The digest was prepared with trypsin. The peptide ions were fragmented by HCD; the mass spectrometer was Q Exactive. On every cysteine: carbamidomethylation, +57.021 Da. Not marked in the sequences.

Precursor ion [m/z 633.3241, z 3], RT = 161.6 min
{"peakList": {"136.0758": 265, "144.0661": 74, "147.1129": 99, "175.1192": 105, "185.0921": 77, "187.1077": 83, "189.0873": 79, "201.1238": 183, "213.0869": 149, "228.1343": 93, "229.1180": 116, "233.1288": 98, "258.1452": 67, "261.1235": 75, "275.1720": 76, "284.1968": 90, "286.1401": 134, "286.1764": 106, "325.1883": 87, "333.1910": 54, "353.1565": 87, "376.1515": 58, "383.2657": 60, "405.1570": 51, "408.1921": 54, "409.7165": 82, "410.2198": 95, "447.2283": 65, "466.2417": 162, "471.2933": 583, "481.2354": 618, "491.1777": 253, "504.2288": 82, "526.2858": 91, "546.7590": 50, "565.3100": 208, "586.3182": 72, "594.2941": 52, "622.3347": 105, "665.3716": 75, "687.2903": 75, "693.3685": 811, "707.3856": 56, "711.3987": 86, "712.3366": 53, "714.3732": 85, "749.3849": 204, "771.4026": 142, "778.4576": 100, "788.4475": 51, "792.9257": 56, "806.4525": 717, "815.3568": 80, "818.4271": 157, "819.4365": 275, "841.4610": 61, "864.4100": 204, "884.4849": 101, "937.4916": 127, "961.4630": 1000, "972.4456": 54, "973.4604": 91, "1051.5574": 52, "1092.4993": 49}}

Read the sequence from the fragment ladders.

From precursor m/z 633.3241 and charge 3+, the neutral mass comes to 1896.950 Da.

Stepping through the y ions from the C-terminus, beginning from water plus a proton (19.018):
y1 147.1129: +128.0951 = K
y2 275.1720: +128.0591 = Q
y4 471.2933: +196.1213 = a gap that could be P + V
y5 586.3182: +115.0249 = D
y6 749.3849: +163.0667 = Y
y7 864.4100: +115.0251 = D
y8 961.4630: +97.0530 = P
y9 1092.4993: +131.0363 = M
Intact peptide (MH+) less the final y ion: 805.46 = a stretch of undetermined residues

b ladder as read from the N-terminus, with a proton (1.007) as the base:
b(n) 353.1565: +352.1492 = a stretch of undetermined residues
b(n) 466.2417: +113.0852 = L/I
b(n) 565.3100: +99.0683 = V
b(n) 622.3347: +57.0247 = G
b(n) 693.3685: +71.0338 = A
b(n) 806.4525: +113.0840 = L/I
b(n) 937.4916: +131.0391 = M

That gives <gap 352.1492>LVGALMPDYD<gap 196.1213>QK; these steps do not settle the rest. I and L are not distinguished.

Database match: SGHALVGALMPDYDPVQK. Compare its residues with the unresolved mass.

SGHA weighs 352.150, for the gap of 352.1492.
PV weighs 196.121, for the gap of 196.1213.
Peptide mass: 1896.940 Da (calculated).

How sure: very strong, 99%
Peak assignments: 136.0758 Imm-Y, 147.1129 y1, 185.0921 int(PD-CO), 213.0869 int(PD), 228.1343 int(VQ), 258.1452 y2-NH3, 275.1720 y2, 284.1968 int(ALV), 325.1883 int(PVQ), 353.1565 b4, 376.1515 int(PDY), 466.2417 b5, 471.2933 y4, 481.2354 y8++, 491.1777 int(PDYD), 546.7590 y9++, 565.3100 b6, 586.3182 y5, 594.2941 y10-H2O++, 622.3347 b7, 665.3716 a8, 693.3685 b8, 749.3849 y6, 778.4576 a9, 788.4475 b9-H2O, 806.4525 b9, 864.4100 y7, 937.4916 b10, 961.4630 y8, 1092.4993 y9